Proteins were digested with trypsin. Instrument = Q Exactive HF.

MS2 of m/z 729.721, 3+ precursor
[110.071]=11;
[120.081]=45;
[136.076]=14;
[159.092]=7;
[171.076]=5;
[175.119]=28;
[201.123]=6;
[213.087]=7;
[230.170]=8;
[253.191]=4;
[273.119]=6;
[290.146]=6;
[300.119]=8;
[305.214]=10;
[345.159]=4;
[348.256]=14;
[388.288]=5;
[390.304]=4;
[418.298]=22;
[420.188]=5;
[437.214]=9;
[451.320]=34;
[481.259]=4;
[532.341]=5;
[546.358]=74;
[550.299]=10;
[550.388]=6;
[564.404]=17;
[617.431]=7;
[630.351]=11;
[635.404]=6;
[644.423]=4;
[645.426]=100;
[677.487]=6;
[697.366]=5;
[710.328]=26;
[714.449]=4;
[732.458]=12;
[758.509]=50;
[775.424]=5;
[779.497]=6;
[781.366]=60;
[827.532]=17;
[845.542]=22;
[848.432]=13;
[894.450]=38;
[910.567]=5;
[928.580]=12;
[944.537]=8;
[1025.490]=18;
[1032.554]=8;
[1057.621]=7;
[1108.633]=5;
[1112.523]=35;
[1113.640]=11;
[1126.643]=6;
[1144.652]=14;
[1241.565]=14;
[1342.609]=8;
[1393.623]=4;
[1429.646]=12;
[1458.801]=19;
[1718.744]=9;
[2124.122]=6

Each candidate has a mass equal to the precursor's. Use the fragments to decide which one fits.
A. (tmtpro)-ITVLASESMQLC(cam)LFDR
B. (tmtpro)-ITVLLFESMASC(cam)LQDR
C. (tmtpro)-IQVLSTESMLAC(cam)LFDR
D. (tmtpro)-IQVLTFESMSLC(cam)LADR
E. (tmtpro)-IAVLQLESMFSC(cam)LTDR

Choice C, (tmtpro)-IQVLSTESMLAC(cam)LFDR.

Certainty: 0.99
Ions assigned:
ion	m/z
y1	175.119
y2	290.146
y3	437.214
y4	550.299
y5	710.328
y6	781.366
y7	894.450
y8	1025.490
y9	1112.523
y10	1241.565
y11	1342.609
y12	1429.646
b1	418.298
b2	546.358
b3	645.426
b4	758.509
b5	845.542
y2-17	273.119
y3-17	420.188
b5-18	827.532
b6-18	928.580
b7-18	1057.621
b8-18	1144.652
a1	390.304
a3	617.431
int. LS	201.123
int. LAC(cam)	345.159
imm(F)	120.081
cleaved tag	305.214